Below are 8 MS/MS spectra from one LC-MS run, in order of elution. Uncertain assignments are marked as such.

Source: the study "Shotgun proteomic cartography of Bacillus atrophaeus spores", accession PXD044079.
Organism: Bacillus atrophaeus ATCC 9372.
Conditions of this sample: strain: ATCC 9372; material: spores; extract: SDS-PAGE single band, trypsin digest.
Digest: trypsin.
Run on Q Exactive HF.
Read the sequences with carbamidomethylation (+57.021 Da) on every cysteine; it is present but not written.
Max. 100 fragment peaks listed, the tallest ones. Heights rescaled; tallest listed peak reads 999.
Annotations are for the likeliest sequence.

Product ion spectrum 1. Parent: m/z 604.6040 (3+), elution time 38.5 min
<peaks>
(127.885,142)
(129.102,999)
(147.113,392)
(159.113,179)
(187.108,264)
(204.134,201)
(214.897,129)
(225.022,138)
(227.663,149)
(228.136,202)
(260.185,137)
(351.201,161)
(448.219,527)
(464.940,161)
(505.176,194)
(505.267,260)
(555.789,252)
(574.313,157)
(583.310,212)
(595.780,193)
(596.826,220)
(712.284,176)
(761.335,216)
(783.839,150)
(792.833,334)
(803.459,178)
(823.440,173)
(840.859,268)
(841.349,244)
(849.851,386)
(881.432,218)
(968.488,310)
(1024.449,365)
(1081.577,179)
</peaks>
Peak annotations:
147.113 → y1 +K
803.459 → y8
792.833 → y15 2+
849.851 → y16 2+ +N
228.136 → b2 +IN
712.284 → b14 2+
129.102 → y1-H2O
783.839 → y15-H2O 2+
840.859 → y16-H2O 2+
841.349 → y16-NH3 2+
Candidate sequences:
- INSDGEPEEGAASKIEK plus a calcium ion in place of two protons (+37.947 Da), site not determined (prob. 0.40)

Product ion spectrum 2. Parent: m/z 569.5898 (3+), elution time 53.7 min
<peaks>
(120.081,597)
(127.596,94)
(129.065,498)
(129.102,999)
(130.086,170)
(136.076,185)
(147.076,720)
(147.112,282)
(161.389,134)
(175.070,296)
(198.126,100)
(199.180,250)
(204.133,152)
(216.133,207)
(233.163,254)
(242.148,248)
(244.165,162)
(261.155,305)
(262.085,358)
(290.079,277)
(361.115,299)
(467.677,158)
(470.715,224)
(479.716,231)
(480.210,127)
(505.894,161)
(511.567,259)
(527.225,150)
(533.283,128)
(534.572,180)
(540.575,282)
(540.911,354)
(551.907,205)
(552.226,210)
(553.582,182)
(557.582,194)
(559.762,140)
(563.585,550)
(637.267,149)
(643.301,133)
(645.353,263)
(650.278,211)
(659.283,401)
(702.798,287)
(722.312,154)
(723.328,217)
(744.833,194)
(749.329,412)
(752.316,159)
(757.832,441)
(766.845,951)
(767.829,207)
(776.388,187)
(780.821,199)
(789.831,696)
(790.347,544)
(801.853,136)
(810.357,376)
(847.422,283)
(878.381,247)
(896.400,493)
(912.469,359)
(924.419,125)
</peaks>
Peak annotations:
147.112 → y1 +K
204.133 → y2 +G
479.716 → y8 2+
659.283 → y11 2+ +TEE
723.328 → y12 2+ +K
766.845 → y13 2+ +S
511.567 → y13 3+
810.357 → y14 2+ +S
540.575 → y14 3+
175.070 → b2 +SS
749.329 → b7
896.400 → b8 +F
752.316 → b13 2+
780.821 → b14 2+ +G
129.102 → y1-H2O
130.086 → y1-NH3
470.715 → y8-H2O 2+
650.278 → y11-H2O 2+
757.832 → y13-H2O 2+
801.853 → y14-NH3 2+
878.381 → b8-H2O
147.076 → a2
563.585 → precursor-H2O 3+
216.133 → int(SK)
242.148 → int(LQ)
120.081 → immonium F
540.911 → y14 3+ 13C
Candidate sequences:
- SSSKTEEFLQEAQGK, carrying a calcium ion in place of two protons (+37.947 Da) at an undetermined site (prob. 0.90)
Taxon: Bacillus atrophaeus

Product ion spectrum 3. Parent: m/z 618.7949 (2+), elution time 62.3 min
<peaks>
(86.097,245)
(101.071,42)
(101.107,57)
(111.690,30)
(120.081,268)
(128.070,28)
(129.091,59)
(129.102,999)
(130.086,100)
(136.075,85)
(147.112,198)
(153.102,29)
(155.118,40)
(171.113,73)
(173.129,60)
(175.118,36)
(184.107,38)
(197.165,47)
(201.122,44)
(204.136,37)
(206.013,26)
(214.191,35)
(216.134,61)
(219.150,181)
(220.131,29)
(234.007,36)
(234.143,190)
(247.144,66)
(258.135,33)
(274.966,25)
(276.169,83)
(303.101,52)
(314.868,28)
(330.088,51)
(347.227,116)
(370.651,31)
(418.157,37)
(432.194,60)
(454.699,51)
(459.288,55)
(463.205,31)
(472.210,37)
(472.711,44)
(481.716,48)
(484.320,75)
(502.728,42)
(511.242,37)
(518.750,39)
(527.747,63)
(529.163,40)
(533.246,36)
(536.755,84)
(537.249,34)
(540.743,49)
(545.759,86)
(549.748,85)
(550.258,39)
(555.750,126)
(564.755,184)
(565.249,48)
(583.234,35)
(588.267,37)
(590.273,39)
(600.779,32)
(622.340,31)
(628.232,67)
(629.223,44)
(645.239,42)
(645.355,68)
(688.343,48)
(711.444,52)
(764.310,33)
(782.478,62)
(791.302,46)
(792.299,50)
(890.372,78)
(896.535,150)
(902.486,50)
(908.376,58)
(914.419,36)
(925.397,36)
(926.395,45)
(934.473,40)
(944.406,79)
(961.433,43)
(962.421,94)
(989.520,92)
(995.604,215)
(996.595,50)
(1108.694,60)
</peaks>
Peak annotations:
147.112 → y1 +K
234.143 → y2 +S
347.227 → y3 +L
961.433 → y8
276.169 → b2 +FK
529.163 → b4 +AE(fe)
628.232 → b5 +V
791.302 → b6 +Y
890.372 → b7 +V
129.102 → y1-H2O
130.086 → y1-NH3
216.134 → y2-H2O
944.406 → y8-NH3
472.210 → y8-H2O 2+
536.755 → y9-NH3 2+
86.097 → immonium L/I
101.107 → immonium K
120.081 → immonium F
136.075 → immonium Y
472.711 → y8-H2O 2+ 13C
Candidate sequences:
- FKAEVYVLSK with an iron(III) ion in place of three protons (+52.911 Da); the site is not settled (prob. 0.90)
Taxon: Bacillus atrophaeus

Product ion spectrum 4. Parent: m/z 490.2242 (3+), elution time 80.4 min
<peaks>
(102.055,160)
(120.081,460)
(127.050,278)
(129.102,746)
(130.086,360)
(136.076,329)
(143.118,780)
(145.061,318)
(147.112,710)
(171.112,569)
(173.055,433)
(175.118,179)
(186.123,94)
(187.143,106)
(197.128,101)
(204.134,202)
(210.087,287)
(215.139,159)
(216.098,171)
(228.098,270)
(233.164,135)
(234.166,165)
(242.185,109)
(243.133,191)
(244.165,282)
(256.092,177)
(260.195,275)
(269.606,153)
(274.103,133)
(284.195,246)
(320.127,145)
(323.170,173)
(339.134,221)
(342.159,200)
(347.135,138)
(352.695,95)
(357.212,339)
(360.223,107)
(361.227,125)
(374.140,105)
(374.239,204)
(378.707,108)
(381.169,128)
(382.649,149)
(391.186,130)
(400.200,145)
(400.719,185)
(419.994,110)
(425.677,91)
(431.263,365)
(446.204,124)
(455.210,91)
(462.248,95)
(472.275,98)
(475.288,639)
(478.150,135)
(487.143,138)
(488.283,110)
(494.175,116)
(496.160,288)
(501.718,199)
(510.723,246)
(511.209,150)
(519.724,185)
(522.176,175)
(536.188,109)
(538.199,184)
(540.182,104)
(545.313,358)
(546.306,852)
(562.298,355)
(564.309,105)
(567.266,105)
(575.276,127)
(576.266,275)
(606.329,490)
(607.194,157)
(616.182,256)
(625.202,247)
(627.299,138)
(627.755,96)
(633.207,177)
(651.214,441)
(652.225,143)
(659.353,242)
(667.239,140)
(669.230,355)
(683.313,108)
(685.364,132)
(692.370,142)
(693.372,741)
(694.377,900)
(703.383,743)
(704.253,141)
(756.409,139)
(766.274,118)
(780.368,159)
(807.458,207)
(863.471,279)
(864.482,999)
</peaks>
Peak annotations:
147.112 → y1 +K
260.195 → y2 +L
374.239 → y3 +N
475.288 → y4 +T
606.329 → y5 +M
703.383 → y6 +P
400.719 → y7 2+ +P
173.055 → b2 +DG
274.103 → b3 +T
540.182 → b5 +LE(al)
669.230 → b6 +E
766.274 → b7 +P
129.102 → y1-H2O
130.086 → y1-NH3
242.185 → y2-H2O
357.212 → y3-NH3
685.364 → y6-H2O
256.092 → b3-H2O
522.176 → b5-H2O
651.214 → b6-H2O
145.061 → a2
347.135 → int(MTN)
102.055 → immonium E
Candidate sequences:
- DGTLEEPPMTNLK plus an aluminium ion in place of three protons (+23.958 Da), site not determined (prob. 0.90)
Taxon: Bacillus atrophaeus

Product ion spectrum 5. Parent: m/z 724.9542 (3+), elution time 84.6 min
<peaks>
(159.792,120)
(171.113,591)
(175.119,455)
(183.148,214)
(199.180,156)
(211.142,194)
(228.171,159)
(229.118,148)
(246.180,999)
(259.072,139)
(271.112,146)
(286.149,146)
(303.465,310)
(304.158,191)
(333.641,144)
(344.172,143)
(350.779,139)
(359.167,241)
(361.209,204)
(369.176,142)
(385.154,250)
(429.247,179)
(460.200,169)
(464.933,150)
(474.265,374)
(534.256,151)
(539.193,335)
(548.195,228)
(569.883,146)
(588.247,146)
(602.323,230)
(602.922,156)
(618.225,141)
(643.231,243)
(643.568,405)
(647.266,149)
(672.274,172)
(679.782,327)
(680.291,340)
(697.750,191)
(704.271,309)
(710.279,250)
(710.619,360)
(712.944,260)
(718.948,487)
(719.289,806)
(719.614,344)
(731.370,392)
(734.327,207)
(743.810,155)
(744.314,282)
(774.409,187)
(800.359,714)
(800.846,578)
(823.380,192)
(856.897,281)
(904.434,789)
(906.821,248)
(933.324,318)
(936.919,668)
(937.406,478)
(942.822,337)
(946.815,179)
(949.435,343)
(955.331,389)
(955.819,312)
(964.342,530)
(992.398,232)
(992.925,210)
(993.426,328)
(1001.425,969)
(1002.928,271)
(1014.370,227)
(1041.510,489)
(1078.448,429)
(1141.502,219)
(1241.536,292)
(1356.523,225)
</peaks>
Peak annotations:
246.180 → y2 +VK
361.209 → y3 +D
548.195 → y9 2+
359.167 → b3 +SDR
800.359 → b7
1078.448 → b9 +YD
1241.536 → b10 +Y
1356.523 → b11 +D
906.821 → b15 2+
964.342 → b16 2+ +D
228.171 → y2-H2O
539.193 → y9-H2O 2+
955.331 → b16-H2O 2+
955.819 → b16-NH3 2+
718.948 → precursor-H2O 3+
719.289 → precursor-NH3 3+
Candidate sequences:
- SDRPWTGYDYDTMADDVK with a calcium ion in place of two protons (+37.947 Da) (unlocalised) (prob. 0.40)

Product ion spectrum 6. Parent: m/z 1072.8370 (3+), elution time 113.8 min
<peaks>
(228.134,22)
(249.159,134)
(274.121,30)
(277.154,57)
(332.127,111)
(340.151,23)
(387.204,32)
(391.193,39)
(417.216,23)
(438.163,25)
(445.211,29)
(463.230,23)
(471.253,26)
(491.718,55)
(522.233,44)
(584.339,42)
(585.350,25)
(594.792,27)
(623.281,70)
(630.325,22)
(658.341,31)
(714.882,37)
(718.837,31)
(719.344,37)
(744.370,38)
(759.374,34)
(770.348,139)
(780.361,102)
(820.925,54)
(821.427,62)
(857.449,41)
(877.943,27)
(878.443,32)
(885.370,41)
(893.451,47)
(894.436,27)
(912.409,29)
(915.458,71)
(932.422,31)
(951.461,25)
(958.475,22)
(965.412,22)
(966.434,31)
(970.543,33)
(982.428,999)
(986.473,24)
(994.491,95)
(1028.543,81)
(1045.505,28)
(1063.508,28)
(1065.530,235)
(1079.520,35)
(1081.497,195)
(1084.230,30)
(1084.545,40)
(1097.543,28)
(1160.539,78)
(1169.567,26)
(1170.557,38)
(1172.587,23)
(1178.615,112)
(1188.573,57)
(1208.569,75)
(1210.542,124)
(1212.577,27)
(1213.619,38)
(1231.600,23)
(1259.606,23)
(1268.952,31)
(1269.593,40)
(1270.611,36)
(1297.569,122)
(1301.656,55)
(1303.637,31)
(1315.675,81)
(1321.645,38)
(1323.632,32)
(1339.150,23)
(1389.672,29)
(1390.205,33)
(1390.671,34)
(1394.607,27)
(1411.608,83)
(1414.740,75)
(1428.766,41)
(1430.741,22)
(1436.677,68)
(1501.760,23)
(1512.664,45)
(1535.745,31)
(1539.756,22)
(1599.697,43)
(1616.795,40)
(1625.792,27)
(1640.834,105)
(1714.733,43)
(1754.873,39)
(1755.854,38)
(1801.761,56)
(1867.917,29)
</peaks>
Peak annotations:
391.193 → y3 +SER
522.233 → y4 +M
623.281 → y5 +T
770.348 → y6 +F
885.370 → y7 +D
982.428 → y8 +P
491.718 → y8 2+
1081.497 → y9 +V
1210.542 → y10 +E
1297.569 → y11 +S
1411.608 → y12 +N
1512.664 → y13 +T
1599.697 → y14 +S
1714.733 → y15 +D
1801.761 → y16 +S
332.127 → b3 +MAE
445.211 → b4 +I
630.325 → b6 +GK
759.374 → b7 +E
915.458 → b9 +GV
1028.543 → b10 +L
1188.573 → b11 +C
594.792 → b11 2+
1301.656 → b12 +L
1414.740 → b13 +L
1501.760 → b14 +S
1616.795 → b15 +D
1170.557 → b11-H2O
894.436 → b17-NH3 2+
951.461 → b18-NH3 2+
417.216 → a4
274.121 → int(LC)
387.204 → int(LCL)
Candidate sequences:
- MAEIGKEGVLCLLSDSTNSEVPDFTMSER picked at isotope +1 (prob. 0.99)
Taxon: Bacillus atrophaeus
Stretches of unproven order: M1-E3, G5-K6, G8-V9, S27-R29

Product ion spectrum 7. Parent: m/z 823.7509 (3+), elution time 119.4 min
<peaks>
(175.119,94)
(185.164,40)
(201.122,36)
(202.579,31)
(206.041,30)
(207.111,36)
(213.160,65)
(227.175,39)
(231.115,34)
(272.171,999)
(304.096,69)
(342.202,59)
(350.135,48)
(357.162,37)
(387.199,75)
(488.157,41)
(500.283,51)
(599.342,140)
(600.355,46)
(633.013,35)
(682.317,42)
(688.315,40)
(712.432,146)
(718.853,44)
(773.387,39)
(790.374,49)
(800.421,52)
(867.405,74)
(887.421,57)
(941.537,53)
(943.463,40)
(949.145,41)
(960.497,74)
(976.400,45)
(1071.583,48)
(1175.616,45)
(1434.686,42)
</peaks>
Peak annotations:
175.119 → y1 +R
272.171 → y2 +P
387.199 → y3 +D
500.283 → y4 +I
599.342 → y5 +V
712.432 → y6 +L
941.537 → y8 +TQ
185.164 → int(LV-CO)
213.160 → int(LV)
Candidate sequences:
- GDM(ox)VNGLGIGSFYAETQLVIDPR picked at isotope +1 (prob. 0.75)
- GDM(ox)VN(deam)GLGIGSFYAETQLVIDPR (prob. 0.15)
Deamidation and a 13C precursor both add about 1 Da.
Taxon: Bacillus atrophaeus

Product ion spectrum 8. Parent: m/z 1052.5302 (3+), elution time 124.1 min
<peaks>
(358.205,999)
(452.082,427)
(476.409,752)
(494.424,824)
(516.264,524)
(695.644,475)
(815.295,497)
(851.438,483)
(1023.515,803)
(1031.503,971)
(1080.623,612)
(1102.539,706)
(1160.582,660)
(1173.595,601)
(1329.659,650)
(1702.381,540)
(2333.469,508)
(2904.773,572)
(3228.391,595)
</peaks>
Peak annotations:
1031.503 → y9
516.264 → y9 2+
1102.539 → y10 +A
1173.595 → y11 +A
1329.659 → y13 +GV
Candidate sequences:
- VLLPM(ox)INEAVYCIYEGVAAPEAIDEVMK picked at isotope +2 (prob. 0.60)